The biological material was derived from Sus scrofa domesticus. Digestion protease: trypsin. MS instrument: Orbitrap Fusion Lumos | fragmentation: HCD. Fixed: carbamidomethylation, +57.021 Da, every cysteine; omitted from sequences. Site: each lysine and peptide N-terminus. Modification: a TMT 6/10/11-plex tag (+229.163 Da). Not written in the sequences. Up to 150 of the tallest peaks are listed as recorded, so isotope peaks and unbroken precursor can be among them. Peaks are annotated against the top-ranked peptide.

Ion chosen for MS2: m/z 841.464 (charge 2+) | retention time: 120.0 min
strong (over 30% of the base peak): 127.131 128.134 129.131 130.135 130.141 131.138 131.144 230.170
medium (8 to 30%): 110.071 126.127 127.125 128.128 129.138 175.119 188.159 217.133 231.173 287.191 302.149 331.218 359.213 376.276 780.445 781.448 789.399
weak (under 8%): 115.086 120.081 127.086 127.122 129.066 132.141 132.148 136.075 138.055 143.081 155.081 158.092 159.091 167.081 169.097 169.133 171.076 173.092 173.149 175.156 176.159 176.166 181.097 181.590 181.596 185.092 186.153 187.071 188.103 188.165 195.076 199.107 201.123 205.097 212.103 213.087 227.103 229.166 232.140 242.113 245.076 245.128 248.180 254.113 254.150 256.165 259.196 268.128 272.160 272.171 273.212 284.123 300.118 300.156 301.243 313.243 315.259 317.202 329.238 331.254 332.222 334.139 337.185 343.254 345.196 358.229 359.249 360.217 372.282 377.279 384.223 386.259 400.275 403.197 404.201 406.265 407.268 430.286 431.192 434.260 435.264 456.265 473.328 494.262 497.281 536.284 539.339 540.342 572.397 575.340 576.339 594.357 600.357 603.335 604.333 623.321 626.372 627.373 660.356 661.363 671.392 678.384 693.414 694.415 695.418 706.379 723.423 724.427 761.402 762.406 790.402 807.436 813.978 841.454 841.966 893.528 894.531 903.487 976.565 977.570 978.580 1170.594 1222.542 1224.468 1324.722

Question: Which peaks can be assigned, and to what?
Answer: 376.276 -> y1 | 539.339 -> y2 | 626.372 -> y3 | 723.423 -> y4 | 780.445 -> y5 | 893.528 -> y6 | 359.213 -> b1 | 456.265 -> b2 | 603.335 -> b3 | 660.356 -> b4 | 789.399 -> b5 | 359.249 -> y1-NH3 | 331.218 -> a1 | 575.340 -> a3 | 761.402 -> a5 | 242.113 -> internal GPS | 300.156 -> internal GEI | 302.149 -> internal PFG | 334.139 -> internal FGE | 431.192 -> internal PFGE | 120.081 -> immonium F | 136.075 -> immonium Y | 230.170 -> whole tag | 126.127 -> reporter | 127.122 -> reporter | 127.125 -> reporter | 127.131 -> reporter | 128.128 -> reporter | 128.134 -> reporter | 129.131 -> reporter | 129.138 -> reporter | 130.135 -> reporter | 130.141 -> reporter | 131.138 -> reporter | 131.144 -> reporter | 132.141 -> reporter M+1 | 132.148 -> reporter M+1 | 231.173 -> whole tag M+1 | 332.222 -> a1 M+1 | 360.217 -> b1 M+1 | 377.279 -> y1 M+1 | 540.342 -> y2 M+1 | 576.339 -> a3 M+1 | 627.373 -> y3 M+1 | 661.363 -> b4 M+1 | 724.427 -> y4 M+1 | 781.448 -> y5 M+1 | 790.402 -> b5 M+1 | 894.531 -> y6 M+1

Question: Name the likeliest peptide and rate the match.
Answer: EPFGEIGPSYK, confident